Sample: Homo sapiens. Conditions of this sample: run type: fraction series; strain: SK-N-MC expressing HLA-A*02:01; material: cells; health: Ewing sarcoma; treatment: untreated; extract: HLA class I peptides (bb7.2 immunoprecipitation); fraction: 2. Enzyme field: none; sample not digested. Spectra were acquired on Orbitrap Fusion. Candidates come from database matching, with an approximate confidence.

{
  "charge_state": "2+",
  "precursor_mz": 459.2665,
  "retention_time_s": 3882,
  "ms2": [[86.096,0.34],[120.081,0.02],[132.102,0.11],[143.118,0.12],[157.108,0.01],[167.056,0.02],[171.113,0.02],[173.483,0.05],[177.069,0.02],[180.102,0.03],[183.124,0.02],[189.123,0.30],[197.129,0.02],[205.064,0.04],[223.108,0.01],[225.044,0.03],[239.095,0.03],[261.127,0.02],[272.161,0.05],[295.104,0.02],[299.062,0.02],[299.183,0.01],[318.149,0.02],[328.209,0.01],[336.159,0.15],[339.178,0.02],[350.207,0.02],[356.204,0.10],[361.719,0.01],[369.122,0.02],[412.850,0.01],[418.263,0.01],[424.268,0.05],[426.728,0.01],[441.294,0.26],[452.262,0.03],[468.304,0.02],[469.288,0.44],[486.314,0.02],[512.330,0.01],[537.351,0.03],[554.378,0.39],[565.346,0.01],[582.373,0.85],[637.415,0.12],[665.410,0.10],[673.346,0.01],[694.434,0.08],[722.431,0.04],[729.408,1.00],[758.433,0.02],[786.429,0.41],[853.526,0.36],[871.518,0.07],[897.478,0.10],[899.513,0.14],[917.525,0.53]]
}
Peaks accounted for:
mz,ion
729.408,b7
582.373,b6
917.525,prec
469.288,b5
786.429,b8
554.378,a6
86.096,Imm-L/I
189.123,y2
441.294,a5
336.159,y3
132.102,y1
665.410,b7-64
356.204,b4
272.161,y3-64
722.431,b8-64
205.064,internal M[Oxidation]G
452.262,b5-17
318.149,y3-18
339.178,b4-17
758.433,a8
177.069,internal M[Oxidation]G-28
261.127,internal LM[Oxidation]
171.113,y2-18
565.346,b6-17
299.183,b3
328.209,a4
Peptide call: RAAGLLM[Oxidation]GL
Posterior probability: 99%
Mods: oxidation on M7
Backbone bonds with an ion: 6 of 8
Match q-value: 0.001
Species: Homo sapiens
Residues whose order the peaks leave open: R1-A3